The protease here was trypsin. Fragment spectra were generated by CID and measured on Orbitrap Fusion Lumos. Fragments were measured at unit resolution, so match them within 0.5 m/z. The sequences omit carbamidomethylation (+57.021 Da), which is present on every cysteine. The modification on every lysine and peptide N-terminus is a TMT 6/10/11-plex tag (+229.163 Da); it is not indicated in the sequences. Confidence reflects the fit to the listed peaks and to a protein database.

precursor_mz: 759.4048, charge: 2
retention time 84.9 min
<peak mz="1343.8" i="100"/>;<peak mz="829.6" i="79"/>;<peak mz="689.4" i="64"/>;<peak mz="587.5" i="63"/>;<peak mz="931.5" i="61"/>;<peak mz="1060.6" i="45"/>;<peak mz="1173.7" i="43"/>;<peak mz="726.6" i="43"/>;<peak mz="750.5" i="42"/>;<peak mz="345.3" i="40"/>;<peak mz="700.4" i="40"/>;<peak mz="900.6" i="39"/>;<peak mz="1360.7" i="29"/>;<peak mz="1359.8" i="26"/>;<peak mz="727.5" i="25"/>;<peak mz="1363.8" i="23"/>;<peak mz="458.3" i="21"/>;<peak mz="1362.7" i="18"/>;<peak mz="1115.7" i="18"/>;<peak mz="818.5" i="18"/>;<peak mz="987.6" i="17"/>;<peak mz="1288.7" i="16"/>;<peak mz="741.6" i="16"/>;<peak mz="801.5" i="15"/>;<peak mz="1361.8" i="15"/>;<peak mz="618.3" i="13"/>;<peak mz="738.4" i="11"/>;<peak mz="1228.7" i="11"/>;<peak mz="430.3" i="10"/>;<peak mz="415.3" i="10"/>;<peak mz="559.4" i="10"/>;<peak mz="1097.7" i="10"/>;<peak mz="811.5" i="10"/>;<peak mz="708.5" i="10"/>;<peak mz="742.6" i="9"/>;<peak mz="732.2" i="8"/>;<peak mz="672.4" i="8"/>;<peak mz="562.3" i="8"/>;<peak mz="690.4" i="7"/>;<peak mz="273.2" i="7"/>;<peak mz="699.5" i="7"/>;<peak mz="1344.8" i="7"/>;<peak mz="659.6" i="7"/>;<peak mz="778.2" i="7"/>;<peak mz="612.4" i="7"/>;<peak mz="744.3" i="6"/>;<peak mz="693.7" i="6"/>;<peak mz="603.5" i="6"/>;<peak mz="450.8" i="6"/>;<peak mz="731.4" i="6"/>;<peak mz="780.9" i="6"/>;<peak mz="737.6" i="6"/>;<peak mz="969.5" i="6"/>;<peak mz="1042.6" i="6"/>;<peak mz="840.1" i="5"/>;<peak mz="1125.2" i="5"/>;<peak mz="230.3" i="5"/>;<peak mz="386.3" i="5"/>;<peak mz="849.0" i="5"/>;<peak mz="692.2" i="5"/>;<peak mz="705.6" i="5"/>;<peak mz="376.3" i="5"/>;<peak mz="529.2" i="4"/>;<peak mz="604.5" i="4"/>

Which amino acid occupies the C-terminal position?
Arginine, written R.

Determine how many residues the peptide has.
The peptide has 11 residues.

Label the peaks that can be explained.
y2-17 (273.2), b1 (345.3), y3-17 (386.3), a2 (430.3), b2 (458.3), a3 (559.4), b3 or y10(2+) (587.5), y5 (618.3), y6 (689.4), y6 isotope (690.4), b4 (700.4), precursor-18(2+) (750.5), a5 (801.5), b5-18 (811.5), y7 (818.5), b5 (829.6), b6 (900.6), y8 (931.5), b7-18 (969.5), b7 (987.6), y9-18 (1042.6), y9 (1060.6), b8-18 (1097.7), b8 (1115.7), y10 (1173.7), b9 (1228.7), b10 (1343.8), b10 isotope (1344.8)

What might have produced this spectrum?
DIELEASQLDR, probability 0.99

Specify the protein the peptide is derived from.
Structural maintenance of chromosomes protein 1B (SMC1B, Q8NDV3), residues 364 to 374.

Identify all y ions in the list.
y5, y6, y7, y8, y9 and y10.

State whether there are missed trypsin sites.
Missed cleavages: none.